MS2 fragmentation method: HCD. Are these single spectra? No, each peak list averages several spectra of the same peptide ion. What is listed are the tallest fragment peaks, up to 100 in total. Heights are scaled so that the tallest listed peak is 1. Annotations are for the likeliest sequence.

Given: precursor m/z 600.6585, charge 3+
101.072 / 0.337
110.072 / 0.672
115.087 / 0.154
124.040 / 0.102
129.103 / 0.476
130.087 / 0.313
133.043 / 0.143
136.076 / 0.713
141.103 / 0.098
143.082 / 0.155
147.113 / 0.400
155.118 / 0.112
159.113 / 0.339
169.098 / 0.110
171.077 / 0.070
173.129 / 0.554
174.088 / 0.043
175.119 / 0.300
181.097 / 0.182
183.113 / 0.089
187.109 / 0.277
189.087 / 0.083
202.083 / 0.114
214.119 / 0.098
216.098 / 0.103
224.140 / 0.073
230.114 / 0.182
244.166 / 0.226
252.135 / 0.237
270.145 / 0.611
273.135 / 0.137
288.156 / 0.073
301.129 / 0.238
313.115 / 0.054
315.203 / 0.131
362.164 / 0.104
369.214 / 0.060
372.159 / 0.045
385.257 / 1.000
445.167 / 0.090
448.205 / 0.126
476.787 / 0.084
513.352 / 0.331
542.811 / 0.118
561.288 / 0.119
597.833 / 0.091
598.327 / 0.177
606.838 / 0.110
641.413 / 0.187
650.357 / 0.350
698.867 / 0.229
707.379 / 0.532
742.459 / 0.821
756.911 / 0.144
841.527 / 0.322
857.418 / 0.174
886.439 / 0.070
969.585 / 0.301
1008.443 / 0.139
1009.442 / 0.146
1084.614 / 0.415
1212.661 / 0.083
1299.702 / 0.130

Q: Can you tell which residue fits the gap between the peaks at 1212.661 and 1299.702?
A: The two peaks differ by 87.041; this matches serine (S), residue mass 87.032.

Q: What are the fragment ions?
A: 385.257 (y3), 742.459 (y6), 270.145 (b3-H2O), 707.379 (y12++), 1084.614 (y9), 650.357 (y11++), 159.113 (a2), 101.072 (imm Q), 513.352 (y4), 841.527 (y7), 969.585 (y8), 175.119 (y1), 187.109 (b2), 698.867 (y12-NH3++), 641.413 (y5), 230.114 (TQ internal), 598.327 (y10-NH3++), 1299.702 (y11), 542.811 (y9++), 202.083 (NS internal), 606.838 (y10++), 169.098 (b2-H2O), 216.098 (SQ internal), 214.119 (VN internal), 597.833 (y10-H2O++), 445.167 (NSQD internal), 476.787 (y8-NH3++), 189.087 (ST internal), 1212.661 (y10), 288.156 (b3), 171.077 (ST-H2O internal), 369.214 (b4-H2O), 372.159 (QDQ internal), 174.088 (NS-CO internal)

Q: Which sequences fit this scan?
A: VSTVNSQDQVTQKPLR
Estimated confidence: 0.99